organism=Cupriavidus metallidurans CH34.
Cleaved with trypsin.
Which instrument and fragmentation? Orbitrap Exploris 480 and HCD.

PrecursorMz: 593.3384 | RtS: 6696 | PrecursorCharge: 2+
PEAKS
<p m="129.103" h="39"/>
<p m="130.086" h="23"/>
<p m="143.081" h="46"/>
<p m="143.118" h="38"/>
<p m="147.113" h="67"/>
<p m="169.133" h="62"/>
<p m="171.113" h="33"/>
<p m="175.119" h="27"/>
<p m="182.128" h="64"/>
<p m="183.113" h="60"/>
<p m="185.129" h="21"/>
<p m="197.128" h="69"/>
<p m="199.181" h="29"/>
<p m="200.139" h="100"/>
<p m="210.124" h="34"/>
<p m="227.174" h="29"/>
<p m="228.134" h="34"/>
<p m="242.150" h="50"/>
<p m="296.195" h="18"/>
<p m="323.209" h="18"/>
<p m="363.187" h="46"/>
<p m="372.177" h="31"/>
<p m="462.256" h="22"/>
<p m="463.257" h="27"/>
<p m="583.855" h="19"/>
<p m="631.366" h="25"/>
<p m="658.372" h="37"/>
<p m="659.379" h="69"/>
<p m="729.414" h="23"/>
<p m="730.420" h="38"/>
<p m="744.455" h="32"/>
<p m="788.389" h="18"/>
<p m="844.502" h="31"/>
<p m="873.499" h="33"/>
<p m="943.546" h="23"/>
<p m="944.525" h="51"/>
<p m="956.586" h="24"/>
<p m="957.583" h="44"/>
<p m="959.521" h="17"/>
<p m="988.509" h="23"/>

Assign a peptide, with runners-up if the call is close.
AAVAQ[Deamidated]IEELLK
Chance of being right: 99%
Lower-ranked matches: none

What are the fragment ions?
y1	147.113
y8	944.525
b3	242.150
b2	143.081
y1-H2O	129.103
y7	873.499
y6	744.455
Q[Deamidated]IE internal	372.177
y5	631.366
y1-NH3	130.086